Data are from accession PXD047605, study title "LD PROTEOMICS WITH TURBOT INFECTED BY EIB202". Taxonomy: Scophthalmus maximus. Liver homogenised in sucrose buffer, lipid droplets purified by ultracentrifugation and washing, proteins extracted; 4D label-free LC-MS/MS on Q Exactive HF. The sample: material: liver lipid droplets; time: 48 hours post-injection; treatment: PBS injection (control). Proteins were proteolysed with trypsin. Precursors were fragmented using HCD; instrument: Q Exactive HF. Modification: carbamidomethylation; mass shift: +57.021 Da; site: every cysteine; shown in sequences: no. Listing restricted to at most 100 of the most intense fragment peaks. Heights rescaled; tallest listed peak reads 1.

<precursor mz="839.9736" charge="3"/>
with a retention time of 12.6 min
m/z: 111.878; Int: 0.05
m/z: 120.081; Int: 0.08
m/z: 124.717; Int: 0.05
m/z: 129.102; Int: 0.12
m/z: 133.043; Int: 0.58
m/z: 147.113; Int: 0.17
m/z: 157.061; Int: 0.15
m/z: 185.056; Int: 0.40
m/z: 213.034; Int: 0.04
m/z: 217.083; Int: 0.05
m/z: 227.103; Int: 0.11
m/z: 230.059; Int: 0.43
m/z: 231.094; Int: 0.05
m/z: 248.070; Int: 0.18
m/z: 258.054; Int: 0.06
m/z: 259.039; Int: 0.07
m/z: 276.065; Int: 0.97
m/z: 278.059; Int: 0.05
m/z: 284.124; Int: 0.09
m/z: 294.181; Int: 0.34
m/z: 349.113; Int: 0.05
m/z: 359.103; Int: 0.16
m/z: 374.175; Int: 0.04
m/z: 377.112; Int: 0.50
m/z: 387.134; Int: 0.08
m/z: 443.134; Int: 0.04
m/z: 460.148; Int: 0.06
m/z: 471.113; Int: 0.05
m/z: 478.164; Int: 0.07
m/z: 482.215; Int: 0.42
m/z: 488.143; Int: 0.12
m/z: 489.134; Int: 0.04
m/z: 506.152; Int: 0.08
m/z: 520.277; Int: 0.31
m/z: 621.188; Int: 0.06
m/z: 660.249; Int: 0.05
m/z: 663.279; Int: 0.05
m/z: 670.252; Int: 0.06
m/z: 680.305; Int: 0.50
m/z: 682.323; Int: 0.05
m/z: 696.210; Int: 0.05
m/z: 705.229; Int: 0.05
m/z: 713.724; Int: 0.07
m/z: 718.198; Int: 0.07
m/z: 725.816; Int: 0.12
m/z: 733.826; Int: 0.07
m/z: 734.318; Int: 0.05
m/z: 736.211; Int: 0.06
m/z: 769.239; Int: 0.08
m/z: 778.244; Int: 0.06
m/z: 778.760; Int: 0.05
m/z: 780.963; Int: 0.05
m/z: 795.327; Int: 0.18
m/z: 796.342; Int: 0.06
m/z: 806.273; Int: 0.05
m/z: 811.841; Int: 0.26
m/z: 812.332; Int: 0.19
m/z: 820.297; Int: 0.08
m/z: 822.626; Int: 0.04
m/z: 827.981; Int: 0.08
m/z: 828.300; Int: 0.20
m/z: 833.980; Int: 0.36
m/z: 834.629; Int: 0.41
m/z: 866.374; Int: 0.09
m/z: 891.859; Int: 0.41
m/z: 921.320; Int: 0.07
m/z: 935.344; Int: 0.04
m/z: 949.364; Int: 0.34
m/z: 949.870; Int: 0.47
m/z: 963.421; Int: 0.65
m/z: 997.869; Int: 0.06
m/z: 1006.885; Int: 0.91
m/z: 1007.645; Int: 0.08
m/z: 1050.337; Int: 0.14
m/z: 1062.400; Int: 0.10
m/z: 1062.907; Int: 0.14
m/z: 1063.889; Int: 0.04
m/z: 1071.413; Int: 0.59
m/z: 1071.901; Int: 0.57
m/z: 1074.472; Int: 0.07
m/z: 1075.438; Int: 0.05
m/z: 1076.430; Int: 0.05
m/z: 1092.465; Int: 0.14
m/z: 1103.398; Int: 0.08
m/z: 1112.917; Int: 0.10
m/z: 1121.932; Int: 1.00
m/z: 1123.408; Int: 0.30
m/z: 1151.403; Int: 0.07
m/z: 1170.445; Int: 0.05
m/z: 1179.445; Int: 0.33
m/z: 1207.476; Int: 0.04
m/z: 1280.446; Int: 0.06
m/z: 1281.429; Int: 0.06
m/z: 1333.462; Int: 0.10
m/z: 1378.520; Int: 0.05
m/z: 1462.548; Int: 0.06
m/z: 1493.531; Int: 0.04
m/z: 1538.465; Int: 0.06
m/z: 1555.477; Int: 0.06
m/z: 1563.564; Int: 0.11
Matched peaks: 1121.932 y19²⁺; 276.065 b2; 1006.885 y17²⁺; 963.421 y8; 1071.413 y18²⁺; 133.043 a1; 377.112 b3; 680.305 y5; 949.870 y16²⁺ iso1; 482.215 y8²⁺; 891.859 y15²⁺; 833.980 prec-H2O³⁺; 949.364 y16²⁺; 294.181 y2; 1179.445 y20²⁺; 520.277 y4; 811.841 y14²⁺; 248.070 a2; 795.327 y6; 147.113 y1; 359.103 b3-H2O; 1092.465 y9; 1062.907 y18-NH3²⁺; 725.816 y12²⁺; 488.143 b4-H2O; 129.102 y1-H2O; 227.103 internal-EP; 1112.917 y19-H2O²⁺; 1062.400 y18-H2O²⁺; 866.374 y7; 284.124 internal-PAD; 120.081 immonium F; 769.239 b13-H2O²⁺; 506.152 b4; 387.134 internal-CPE; 718.198 b6-H2O; 478.164 a4; 713.724 b12²⁺; 1074.472 y9-H2O; 258.054 b2-H2O; 736.211 b6; 997.869 y17-H2O²⁺; 778.244 b13²⁺; 621.188 b5; 670.252 internal-PADCPE; 1555.477 b13; 1538.465 b13-NH3; 1170.445 y20-H2O²⁺; 217.083 internal-DT; 349.113 a3; 663.279 y5-NH3; 1075.438 y9-NH3; 1207.476 y10
Rank 1: CDTEDDCGDRSDEPADCPEFK [0.99]
Modified residues: only the fixed ones
Theoretical neutral mass: 2516.9002 Da
Precursor error: -0.5 ppm
Intensity explained: 71%
Bonds covered: 17 of 20
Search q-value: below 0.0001
Observed mass: 2516.899 Da